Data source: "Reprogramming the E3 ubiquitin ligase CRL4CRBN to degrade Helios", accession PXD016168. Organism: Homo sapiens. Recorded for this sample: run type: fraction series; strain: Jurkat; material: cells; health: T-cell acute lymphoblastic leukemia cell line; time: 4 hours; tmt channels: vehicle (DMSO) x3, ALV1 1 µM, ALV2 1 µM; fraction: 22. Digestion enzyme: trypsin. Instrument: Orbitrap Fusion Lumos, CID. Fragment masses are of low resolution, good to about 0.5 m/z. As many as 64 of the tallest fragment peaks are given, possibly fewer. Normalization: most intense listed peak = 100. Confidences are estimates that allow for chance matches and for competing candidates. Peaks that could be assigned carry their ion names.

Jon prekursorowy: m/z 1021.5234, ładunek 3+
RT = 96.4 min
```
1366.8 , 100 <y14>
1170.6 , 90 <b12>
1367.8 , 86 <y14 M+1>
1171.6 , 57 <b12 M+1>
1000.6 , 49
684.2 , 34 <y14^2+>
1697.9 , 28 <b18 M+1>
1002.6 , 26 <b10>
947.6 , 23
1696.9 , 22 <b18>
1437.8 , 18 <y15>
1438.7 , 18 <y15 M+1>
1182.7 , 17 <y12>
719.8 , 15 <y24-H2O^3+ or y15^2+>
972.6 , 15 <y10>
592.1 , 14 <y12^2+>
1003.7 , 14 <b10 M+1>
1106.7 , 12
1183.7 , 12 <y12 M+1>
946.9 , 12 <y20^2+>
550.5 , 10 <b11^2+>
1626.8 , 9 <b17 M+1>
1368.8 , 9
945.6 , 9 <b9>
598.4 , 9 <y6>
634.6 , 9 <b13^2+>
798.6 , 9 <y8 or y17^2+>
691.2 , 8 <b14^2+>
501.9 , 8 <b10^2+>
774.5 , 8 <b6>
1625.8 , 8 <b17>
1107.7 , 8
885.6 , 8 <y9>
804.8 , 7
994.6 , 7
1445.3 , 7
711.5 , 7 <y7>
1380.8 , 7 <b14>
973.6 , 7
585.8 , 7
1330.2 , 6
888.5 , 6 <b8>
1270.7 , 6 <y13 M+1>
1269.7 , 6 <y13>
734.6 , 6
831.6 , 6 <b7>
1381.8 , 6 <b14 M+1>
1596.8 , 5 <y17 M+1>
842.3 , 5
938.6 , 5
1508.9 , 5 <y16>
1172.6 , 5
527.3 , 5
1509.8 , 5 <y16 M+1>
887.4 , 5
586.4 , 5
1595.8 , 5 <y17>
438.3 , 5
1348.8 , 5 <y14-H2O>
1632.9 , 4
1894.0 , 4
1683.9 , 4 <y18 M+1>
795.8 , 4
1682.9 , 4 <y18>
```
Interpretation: [TMT6plex]-PGTM[Oxidation]AAGGGGPAPLSSAAPSPLSSSLGTAGHR
Est. probability: 99%
Lower-ranked matches: none
Formula: C126[13C]4H213N38[15N]O44S
Theoretical neutral mass: 3061.5454 Da
Precursor mass error: +1.0 ppm
Share of listed intensity explained: 79%
Bond coverage: 19 of 31
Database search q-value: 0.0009
From protein: SH3 domain-containing kinase-binding protein 1 (SH3KBP1, Q96B97)